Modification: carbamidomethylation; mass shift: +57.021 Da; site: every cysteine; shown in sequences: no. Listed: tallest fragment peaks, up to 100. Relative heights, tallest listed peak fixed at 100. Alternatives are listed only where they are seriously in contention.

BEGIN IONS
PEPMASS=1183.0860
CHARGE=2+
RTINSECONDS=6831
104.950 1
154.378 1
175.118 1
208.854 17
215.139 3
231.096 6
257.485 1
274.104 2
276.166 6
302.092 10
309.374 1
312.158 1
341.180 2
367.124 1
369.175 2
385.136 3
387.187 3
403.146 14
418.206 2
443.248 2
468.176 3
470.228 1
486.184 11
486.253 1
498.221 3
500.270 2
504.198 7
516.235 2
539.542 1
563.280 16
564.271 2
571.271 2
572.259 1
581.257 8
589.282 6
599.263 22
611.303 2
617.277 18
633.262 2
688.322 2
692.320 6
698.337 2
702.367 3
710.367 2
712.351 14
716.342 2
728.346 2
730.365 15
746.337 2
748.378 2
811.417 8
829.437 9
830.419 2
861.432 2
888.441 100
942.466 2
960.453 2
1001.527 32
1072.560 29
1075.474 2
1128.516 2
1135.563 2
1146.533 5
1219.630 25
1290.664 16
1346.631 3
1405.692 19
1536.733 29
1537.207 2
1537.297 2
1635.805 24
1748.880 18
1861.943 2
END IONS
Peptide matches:
- TEGDTIIVMDAFALPVEGTETR (0.99)
Monoisotopic mass: 2364.1519 Da; Precursor error: +2.3 ppm; Share of listed intensity explained: 82%; Bond coverage: 16 of 21; Protein match: COP9 signalosome complex subunit 5a (CSN5A, Q8LAZ7); Protein's organism: Arabidopsis thaliana; Order taken from the database: T1-E2, G3-D4, P15-V16, G18-E20
Peaks accounted for: 175.12 y1+ | 215.14 int TI | 231.10 b2+ | 274.10 int GDT | 276.17 y2+ | 385.14 b4-H2O+ | 387.19 int GDTI | 403.15 b4+ | 443.25 int DTII | 486.18 b5-H2O+ | 504.20 b5+ | 563.28 y5+ | 589.28 a6+ | 599.26 b6-H2O+ | 617.28 b6+ | 692.32 y6+ | 702.37 a7+ | 712.35 b7-H2O+ | 730.37 b7+ | 811.42 b8-H2O+ | 829.44 b8+ | 888.44 y8+ | 942.47 b9-H2O+ | 1001.53 y9+ | 1072.56 y10+ | 1128.52 b11-H2O+ | 1146.53 b11+ | 1219.63 y11+ | 1290.66 y12+ | 1346.63 b13-H2O+ | 1405.69 y13+ | 1536.73 y14+ | 1635.81 y15+ | 1748.88 y16+

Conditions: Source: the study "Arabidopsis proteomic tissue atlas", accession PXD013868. Taxon: Arabidopsis thaliana. The digest was prepared with trypsin. Spectra from Q Exactive HF, fragmentation method HCD.